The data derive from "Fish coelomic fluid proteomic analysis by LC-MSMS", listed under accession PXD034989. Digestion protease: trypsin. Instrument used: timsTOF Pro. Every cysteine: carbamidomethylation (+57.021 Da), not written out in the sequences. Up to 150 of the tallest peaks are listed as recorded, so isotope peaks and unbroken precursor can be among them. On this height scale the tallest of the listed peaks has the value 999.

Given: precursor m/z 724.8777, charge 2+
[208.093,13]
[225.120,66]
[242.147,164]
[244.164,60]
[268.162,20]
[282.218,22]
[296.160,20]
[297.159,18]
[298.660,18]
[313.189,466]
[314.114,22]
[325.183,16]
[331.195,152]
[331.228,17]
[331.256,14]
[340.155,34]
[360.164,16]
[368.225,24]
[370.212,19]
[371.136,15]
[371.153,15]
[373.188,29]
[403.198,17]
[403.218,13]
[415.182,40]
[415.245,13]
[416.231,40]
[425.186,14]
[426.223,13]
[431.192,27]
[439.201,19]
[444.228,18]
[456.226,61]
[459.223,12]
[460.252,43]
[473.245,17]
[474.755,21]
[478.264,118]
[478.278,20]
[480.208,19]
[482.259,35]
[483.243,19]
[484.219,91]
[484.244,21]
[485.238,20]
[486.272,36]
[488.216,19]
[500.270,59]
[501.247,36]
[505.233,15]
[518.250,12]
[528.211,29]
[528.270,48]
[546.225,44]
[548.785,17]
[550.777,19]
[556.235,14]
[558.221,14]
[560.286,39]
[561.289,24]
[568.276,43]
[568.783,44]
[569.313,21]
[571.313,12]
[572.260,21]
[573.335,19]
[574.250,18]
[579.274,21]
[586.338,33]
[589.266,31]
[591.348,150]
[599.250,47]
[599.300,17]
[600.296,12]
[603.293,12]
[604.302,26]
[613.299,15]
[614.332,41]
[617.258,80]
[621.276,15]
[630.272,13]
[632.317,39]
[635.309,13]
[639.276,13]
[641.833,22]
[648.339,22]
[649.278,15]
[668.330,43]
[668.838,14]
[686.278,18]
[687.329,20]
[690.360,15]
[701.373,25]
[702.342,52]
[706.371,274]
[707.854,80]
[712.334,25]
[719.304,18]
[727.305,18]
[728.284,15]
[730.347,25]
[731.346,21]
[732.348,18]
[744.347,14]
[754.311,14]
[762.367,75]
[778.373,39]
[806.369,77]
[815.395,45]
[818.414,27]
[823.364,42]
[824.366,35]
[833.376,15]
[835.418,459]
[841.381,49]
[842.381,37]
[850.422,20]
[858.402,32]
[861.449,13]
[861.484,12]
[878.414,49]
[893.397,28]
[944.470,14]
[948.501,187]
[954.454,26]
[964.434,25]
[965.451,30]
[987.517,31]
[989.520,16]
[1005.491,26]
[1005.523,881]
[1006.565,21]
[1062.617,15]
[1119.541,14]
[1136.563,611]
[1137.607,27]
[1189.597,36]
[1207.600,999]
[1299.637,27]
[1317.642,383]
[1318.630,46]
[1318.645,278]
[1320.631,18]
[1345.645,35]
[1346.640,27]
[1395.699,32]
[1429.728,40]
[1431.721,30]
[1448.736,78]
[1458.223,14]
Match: LQAMGLEDLFSPK
Match probability: 99%
Formula: C65H105N15O20S | Theoretical neutral mass: 1447.7381 Da | Precursor mass error: +1.9 ppm | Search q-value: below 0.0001 | Observed mass: 1447.741 Da | Order not shown by the fragments: P12-K13
Explained peaks: 225.120 b2-NH3; 242.147 b2; 244.164 y2; 296.160 b3-NH3; 313.189 b3; 331.195 y3; 373.188 internal AMGL; 415.182 internal GLED; 416.231 a4; 426.223 b4-H2O; 431.192 internal MGLE; 444.228 b4; 460.252 y4-H2O; 474.755 y8^2; 478.264 y4; 483.243 b5-H2O; 484.219 b5-NH3; 501.247 b5; 568.783 y10^2; 573.335 y5-H2O; 586.338 a6; 591.348 y5; 604.302 y11^2; 614.332 b6; 668.330 y12^2; 668.838 y12^2 iso1; 706.371 y6; 835.418 y7; 841.381 b8-NH3; 842.381 b8-NH3 iso1; 858.402 b8; 948.501 y8; 954.454 b9-NH3; 987.517 y9-H2O; 1005.523 y9; 1119.541 y10-NH3; 1136.563 y10; 1189.597 y11-H2O; 1207.600 y11; 1317.642 y12-H2O; 1318.645 y12-H2O iso1; 1448.736 prec